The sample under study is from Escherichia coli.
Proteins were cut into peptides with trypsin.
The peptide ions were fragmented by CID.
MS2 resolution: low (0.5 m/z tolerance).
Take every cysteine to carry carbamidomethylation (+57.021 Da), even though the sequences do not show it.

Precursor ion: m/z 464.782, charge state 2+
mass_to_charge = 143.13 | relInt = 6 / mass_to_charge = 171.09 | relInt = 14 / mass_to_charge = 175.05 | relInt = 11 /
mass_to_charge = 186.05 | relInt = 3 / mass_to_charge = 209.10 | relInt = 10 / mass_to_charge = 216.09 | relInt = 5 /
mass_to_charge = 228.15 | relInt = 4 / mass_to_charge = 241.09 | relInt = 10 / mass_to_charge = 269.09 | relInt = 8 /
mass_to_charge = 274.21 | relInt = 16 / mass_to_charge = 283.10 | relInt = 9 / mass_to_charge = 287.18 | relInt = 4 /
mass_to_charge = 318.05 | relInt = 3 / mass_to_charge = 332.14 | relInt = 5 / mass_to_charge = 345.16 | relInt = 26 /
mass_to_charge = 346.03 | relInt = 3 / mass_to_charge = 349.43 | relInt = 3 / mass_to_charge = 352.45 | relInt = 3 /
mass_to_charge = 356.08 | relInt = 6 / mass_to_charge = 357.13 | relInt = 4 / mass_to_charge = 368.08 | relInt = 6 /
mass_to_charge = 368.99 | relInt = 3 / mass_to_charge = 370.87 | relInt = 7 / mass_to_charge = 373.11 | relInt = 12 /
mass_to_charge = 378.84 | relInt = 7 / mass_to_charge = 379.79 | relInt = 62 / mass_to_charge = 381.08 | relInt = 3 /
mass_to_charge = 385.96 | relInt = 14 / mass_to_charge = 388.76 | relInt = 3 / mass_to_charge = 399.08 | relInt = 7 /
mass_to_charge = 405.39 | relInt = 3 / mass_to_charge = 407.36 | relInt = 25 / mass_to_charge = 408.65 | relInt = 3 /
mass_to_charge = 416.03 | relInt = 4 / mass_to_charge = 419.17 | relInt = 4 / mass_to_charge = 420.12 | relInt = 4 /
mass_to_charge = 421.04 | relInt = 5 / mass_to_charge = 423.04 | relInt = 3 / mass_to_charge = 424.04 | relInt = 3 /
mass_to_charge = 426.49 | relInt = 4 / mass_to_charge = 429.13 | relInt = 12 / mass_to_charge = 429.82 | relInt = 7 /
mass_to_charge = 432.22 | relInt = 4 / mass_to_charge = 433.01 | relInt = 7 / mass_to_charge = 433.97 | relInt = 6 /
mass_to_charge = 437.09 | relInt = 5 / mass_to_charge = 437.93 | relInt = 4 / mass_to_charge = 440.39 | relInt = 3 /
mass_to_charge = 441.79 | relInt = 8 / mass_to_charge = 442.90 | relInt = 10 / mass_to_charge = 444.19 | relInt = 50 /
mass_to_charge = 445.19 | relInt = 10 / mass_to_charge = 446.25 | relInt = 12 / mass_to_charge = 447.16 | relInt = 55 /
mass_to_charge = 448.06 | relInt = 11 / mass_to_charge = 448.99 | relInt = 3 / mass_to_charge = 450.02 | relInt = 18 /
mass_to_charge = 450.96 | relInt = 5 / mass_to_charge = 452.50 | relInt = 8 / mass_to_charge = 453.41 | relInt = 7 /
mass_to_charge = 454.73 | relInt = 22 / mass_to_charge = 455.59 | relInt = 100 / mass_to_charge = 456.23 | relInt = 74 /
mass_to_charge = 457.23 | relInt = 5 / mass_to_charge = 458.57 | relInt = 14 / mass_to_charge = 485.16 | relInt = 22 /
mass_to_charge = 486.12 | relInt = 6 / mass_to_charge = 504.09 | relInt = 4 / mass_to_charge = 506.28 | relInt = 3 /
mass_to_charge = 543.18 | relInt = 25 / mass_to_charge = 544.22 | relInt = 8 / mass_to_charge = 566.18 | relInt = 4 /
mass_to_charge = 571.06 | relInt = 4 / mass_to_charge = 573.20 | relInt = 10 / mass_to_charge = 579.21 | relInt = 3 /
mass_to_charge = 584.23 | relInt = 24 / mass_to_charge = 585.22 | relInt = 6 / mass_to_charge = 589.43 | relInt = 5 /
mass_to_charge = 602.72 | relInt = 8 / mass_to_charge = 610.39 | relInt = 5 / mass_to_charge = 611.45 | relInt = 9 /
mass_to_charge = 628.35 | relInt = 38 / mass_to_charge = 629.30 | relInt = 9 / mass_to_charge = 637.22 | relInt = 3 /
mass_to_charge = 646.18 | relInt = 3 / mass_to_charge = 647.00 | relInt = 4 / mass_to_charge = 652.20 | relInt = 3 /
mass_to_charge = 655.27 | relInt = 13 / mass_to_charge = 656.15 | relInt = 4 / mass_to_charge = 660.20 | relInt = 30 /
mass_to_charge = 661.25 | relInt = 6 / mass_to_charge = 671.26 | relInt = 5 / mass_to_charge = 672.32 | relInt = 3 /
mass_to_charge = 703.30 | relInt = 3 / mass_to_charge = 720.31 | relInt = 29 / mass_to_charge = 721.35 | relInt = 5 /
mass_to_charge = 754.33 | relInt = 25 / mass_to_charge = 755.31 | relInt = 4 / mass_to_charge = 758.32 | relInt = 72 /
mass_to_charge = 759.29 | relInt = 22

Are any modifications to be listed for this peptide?
None.

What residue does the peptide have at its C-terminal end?
It is arginine (R).

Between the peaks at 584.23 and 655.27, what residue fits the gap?
The difference is 71.04, which corresponds to alanine (A), residue mass 71.04.

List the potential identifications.
AVSQVVAVR
Est. probability: 99%

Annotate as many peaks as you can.
171.09: b2 | 175.05: y1 | 274.21: y2 | 345.16: y3 | 368.08: b4-H2O | 379.79: y7 2+ | 385.96: b4 | 429.13: y8 2+ | 444.19: y4 | 445.19: y4 iso1 | 455.59: p-H2O 2+ | 485.16: b5 | 486.12: b5 iso1 | 543.18: y5 | 544.22: y5 iso1 | 566.18: b6-H2O | 584.23: b6 | 585.22: b6 iso1 | 637.22: b7-H2O | 655.27: b7 | 656.15: b7 iso1 | 671.26: y6 | 672.32: y6 iso1 | 754.33: b8 | 755.31: b8 iso1 | 758.32: y7 | 759.29: y7 iso1

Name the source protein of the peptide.
N-acetylmuramoyl-L-alanine amidase AmiC (amiC, P63883), residues 32 to 40.

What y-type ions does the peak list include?
y1, y2, y3, y4, y5, y6, y7 and y8.

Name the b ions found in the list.
b2, b4, b5, b6, b7 and b8.

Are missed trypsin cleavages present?
No missed cleavages.